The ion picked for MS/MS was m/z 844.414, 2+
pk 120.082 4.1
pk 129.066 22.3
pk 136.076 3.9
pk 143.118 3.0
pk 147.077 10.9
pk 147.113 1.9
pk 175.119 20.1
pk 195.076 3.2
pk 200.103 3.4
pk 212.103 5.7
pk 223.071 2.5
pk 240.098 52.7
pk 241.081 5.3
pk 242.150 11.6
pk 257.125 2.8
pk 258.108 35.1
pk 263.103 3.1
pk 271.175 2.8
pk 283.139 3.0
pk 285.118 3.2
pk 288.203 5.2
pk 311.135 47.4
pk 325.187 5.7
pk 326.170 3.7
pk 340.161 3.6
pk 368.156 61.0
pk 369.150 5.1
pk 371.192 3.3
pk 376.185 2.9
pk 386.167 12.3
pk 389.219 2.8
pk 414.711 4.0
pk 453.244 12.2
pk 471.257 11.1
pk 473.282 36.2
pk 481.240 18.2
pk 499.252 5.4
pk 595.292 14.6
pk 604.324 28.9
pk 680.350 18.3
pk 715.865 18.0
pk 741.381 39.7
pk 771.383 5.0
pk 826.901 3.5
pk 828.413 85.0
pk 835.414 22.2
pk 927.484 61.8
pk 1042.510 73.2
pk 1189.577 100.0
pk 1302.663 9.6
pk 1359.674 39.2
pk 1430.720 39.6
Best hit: unassigned
Measured neutral mass: 1686.813 Da

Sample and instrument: For digestion, trypsin was used. Mass spectrometer: Q Exactive.